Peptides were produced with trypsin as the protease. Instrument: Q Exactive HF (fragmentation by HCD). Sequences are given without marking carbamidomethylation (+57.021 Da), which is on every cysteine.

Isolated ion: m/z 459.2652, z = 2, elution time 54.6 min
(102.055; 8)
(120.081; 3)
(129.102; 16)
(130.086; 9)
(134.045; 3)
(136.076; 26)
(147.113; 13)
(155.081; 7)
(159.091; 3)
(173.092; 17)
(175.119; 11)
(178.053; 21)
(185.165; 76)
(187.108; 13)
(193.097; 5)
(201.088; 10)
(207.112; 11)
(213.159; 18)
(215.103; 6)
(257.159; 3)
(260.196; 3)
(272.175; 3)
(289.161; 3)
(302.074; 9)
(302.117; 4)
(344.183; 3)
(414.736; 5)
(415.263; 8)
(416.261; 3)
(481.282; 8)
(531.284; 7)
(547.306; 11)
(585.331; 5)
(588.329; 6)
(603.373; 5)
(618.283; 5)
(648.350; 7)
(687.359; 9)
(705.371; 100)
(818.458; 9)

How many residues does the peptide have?
Residues: 9.

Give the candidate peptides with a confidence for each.
VIGTGMIAR - very high

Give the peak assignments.
y7 = 705.371 | a2 = 185.165 | b2 = 213.159 | y1 = 175.119 | y5 = 547.306 | y7-H2O = 687.359 | y8 = 818.458 | y6 = 648.350 | y7-H2O++ = 344.183